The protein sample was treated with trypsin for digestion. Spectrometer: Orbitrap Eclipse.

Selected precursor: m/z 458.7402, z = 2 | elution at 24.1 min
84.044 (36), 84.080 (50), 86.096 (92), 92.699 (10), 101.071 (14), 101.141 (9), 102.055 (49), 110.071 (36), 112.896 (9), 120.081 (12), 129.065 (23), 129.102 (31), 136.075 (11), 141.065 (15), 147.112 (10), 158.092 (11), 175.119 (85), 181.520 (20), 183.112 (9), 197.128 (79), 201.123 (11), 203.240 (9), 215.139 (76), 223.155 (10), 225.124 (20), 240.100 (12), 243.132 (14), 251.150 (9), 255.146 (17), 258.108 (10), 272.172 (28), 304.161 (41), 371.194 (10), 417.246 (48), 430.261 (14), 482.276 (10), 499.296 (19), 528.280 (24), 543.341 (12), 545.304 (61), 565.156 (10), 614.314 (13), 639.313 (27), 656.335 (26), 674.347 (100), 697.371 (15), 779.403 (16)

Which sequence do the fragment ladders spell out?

The precursor at m/z 458.7402 with charge 2+ has a neutral mass of 915.466 Da.

The y series goes from the C-terminus, and its starting value is water plus a proton (19.018):
y1 175.119: +156.101 = R
y2 304.161: +129.042 = E
y3 417.246: +113.085 = L/I
y4 545.304: +128.058 = Q
y5 674.347: +129.043 = E
How far from the last y ion to MH+? 242.13 = possibly E + L/I, or K + N

Combined: (242.13 Da)EQLER. These steps give only the mass of each gap. Each L may be isoleucine.

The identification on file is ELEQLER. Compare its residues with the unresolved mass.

EL accounts for the 242.13 gap (calc. 242.127).
Peptide mass: 915.466 Da (calculated).

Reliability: 98%
Ion assignments: 175.119 -> y1 | 304.161 -> y2 | 417.246 -> y3 | 545.304 -> y4 | 674.347 -> y5 | 243.132 -> b2 | 158.092 -> y1-NH3 | 528.280 -> y4-NH3 | 656.335 -> y5-H2O | 225.124 -> b2-H2O | 102.055 -> a1 | 215.139 -> a2 | 240.100 -> int EQ-H2O | 258.108 -> int EQ | 371.194 -> int LEQ | 84.044 -> E-H2O immonium | 86.096 -> L/I immonium | 101.071 -> Q immonium